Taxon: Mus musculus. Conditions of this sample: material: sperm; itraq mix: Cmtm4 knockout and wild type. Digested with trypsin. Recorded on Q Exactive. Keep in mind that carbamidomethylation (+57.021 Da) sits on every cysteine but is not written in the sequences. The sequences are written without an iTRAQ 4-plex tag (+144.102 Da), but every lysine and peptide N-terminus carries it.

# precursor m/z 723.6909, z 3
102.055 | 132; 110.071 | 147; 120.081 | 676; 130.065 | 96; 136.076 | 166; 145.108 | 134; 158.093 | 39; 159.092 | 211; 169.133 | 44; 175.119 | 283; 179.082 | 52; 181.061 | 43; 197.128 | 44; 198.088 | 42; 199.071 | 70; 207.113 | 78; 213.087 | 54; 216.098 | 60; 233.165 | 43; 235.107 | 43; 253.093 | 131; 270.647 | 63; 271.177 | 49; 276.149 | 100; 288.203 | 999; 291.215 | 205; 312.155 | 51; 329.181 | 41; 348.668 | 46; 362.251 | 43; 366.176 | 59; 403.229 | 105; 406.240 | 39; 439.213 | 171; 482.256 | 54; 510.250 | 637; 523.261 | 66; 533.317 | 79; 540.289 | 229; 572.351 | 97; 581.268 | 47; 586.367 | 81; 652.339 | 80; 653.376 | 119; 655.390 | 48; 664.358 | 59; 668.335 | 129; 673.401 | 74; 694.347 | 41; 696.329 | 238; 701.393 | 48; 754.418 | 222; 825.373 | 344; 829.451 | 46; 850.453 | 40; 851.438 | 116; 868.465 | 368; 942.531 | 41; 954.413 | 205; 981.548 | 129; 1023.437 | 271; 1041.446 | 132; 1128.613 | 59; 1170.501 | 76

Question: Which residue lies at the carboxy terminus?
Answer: Arginine, symbol R.

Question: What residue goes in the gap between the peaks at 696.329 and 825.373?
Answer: The separation is 129.044, consistent with glutamate (E) at residue mass 129.043.

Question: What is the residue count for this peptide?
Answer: 16 residues long.

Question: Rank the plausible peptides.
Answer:
1. MYAWEESFINTIHDIR (0.99)

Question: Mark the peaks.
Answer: y2 288.203, imm F 120.081, b3 510.250, y7 868.465, b5 825.373, y1 175.119, b7-H2O 1023.437, b4 696.329, y4 540.289, y6 754.418, imm W 159.092, b6 954.413, b2 439.213, imm Y 136.076, imm H 110.071, tag ion 145.108, b7 1041.446, imm E 102.055, int(HD) 253.093, y8 981.548, a4 668.335, y5 653.376, y7-NH3 851.438, y3 403.229, b1 276.149, int(YA-CO) 207.113, b8-H2O 1170.501, y4-NH3 523.261, y4 2+ 270.647, int(NT) 216.098, int(IHD) 366.176, y9 1128.613, a3 482.256, y2-NH3 271.177, int(YA) 235.107, int(NT-H2O) 198.088, int(INT) 329.181, y7-H2O 850.453, y1-NH3 158.093

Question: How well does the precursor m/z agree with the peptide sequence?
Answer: We calculate m/z 723.6900, so the error is +1.2 ppm.

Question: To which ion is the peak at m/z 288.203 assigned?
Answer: The ion y2 accounts for m/z 288.203: the last 2 residues (IR), charge 1+.

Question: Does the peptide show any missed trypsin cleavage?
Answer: Zero missed sites.

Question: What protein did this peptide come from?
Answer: ATP-binding cassette sub-family C member 12 (Abcc12, Q80WJ6), residues 315 to 330.